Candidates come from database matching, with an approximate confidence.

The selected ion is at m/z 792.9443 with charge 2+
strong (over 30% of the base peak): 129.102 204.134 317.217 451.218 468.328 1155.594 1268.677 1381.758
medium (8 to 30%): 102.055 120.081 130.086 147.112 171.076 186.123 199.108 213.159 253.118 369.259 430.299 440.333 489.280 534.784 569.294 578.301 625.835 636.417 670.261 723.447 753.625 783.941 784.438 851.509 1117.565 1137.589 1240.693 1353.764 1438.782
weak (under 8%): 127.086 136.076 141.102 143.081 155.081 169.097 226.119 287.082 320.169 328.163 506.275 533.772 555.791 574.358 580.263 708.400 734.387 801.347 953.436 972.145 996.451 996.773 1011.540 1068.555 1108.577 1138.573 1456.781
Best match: RLVVPASQC(+57.02)GSLIGK, probability 99%
Modifications: carbamidomethylation on C9
Formula: C68H121N21O20S
Theoretical neutral mass: 1583.8817 Da
Precursor error: -4.9 ppm
Share of listed intensity explained: 74%
Bond coverage: 11 of 14
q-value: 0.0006
Observed mass: 1583.874 Da
Residues whose order the peaks leave open: R1-V3, P5-A6
Matched peaks:
y1	147.112
y2	204.134
y3	317.217
y4	430.299
y6	574.358
y7	734.387
y11	1117.565
b3	369.259
b4	468.328
b6	636.417
b7	723.447
b8	851.509
b9	1011.540
b9²⁺	506.275
b10	1068.555
b10²⁺	534.784
b11	1155.594
b11²⁺	578.301
b12	1268.677
b13	1381.758
b14	1438.782
y1-H2O	129.102
y1-NH3	130.086
y2-H2O	186.123
b11-H2O	1137.589
b11-NH3	1138.573
b11-H2O²⁺	569.294
b12-H2O²⁺	625.835
a4	440.333
a13	1353.764
parent-H2O²⁺	783.941
parent-NH3²⁺	784.438
internal PA-CO	141.102
internal PA	169.097
internal LV	213.159

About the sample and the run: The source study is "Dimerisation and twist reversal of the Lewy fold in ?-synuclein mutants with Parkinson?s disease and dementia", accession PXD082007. Biological source: Homo sapiens. Sample conditions: material: brain; extract: sarkosyl-insoluble fraction; method: label-free LC-MS/MS, Q Exactive Plus. Digestion enzyme: trypsin. Acquired with HCD fragmentation.